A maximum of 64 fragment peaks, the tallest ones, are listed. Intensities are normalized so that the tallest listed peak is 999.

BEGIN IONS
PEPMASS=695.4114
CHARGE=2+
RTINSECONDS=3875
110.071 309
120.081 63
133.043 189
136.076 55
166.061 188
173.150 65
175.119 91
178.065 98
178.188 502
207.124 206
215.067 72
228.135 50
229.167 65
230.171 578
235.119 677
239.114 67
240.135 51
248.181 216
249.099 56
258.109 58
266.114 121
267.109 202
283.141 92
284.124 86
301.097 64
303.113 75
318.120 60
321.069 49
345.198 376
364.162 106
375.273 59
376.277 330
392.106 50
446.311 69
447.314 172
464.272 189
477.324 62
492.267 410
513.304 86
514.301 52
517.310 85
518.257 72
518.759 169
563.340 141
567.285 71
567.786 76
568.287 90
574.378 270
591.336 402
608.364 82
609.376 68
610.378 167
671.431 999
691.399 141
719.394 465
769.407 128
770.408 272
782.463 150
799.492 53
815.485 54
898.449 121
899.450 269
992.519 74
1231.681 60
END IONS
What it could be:
- [TMT6plex]-DFVQPPTK[TMT6plex] - 99%
Modified residues: a TMT 6/10/11-plex tag on the N-terminus and a TMT 6/10/11-plex tag on K8
Theoretical neutral mass: 1388.8069 Da
Error: +0.9 ppm
Intensity explained: 43%
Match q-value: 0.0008
Source protein: Kininogen-1 (KNG1, P01042)
Position in protein: 255-262
Organism: Homo sapiens
Measured neutral mass: 1388.808 Da
Order not shown by the fragments: none
Fragment annotation: 120.081 imm F, 230.171 whole tag, 345.198 b1, 376.277 y1, 464.272 a2, 477.324 y2, 492.267 b2, 563.340 a3, 574.378 y3, 591.336 b3, 671.431 y4, 691.399 a4, 719.394 b4, 782.463 y5-17, 799.492 y5

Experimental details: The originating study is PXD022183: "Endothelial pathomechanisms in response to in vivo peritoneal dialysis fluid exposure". Sampled organism(s): Homo sapiens. Cleaved with trypsin. The fragmentation method was HCD, and the measurements were made on Q Exactive.